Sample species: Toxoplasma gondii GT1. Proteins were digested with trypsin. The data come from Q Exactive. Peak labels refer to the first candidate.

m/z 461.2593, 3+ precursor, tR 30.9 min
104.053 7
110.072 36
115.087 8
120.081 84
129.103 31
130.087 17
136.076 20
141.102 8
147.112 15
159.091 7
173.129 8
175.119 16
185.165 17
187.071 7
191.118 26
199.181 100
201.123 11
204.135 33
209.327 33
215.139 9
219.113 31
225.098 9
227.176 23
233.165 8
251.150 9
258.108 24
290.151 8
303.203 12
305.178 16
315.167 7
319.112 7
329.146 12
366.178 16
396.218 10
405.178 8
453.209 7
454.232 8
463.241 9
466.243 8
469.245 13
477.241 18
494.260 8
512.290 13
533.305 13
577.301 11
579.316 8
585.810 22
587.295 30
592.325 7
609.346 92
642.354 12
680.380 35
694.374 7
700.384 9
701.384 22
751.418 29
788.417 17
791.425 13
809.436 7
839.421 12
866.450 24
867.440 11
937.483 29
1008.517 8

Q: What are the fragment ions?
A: {"175.119": "y(1) +R", "512.290": "y(4) +THV", "609.346": "y(5) +P", "305.178": "y(5)++", "680.380": "y(6) +A", "751.418": "y(7) +A", "866.450": "y(8) +D", "937.483": "y(9) +A", "469.245": "y(9)++", "1008.517": "y(10) +A", "227.176": "b(2) +LL", "592.325": "y(5)-NH3", "199.181": "a(2)", "187.071": "int(AD)", "191.118": "int(FA-CO)", "219.113": "int(FA)", "258.108": "int(AAD)", "290.151": "int(FAA)", "329.146": "int(AADA)", "405.178": "int(FAAD)", "110.072": "Imm-H", "120.081": "Imm-F"}

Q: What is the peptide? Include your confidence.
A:
  LLFAADAAPTHVR	99%